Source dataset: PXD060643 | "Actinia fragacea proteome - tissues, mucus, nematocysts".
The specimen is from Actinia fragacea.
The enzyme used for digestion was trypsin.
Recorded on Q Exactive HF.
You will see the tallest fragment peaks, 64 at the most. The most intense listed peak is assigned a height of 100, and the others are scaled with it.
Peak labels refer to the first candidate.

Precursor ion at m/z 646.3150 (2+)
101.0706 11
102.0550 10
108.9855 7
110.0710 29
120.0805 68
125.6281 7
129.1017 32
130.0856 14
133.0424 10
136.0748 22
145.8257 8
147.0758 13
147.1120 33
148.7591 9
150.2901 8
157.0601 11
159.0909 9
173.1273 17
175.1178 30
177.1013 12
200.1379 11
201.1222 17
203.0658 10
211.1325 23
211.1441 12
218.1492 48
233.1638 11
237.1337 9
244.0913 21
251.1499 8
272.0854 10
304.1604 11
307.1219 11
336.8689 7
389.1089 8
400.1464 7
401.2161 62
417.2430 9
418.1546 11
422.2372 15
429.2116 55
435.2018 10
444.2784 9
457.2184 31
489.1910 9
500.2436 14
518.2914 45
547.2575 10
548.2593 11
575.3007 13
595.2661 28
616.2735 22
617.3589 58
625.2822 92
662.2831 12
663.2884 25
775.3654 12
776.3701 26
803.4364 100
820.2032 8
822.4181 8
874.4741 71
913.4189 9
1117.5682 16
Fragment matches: [(803.4364, "y6"), (874.4741, "y7"), (617.3589, "y5"), (518.2914, "y4"), (175.1178, "y1"), (1117.5682, "y9"), (147.0758, "a2"), (418.1546, "b4"), (157.0601, "b2-H2O"), (101.0706, "imm. Q"), (304.1604, "y2"), (102.0550, "imm. E"), (272.0854, "b3-H2O"), (417.2430, "y3"), (159.0909, "imm. W"), (489.1910, "b5"), (400.1464, "b4-H2O")]
Leading candidate: SSDQAWVTLER (99%)
PTMs: none
Intensity explained: 31%
Backbone bonds with an ion: 8 of 10
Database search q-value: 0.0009
Residues whose order the peaks leave open: D3-Q4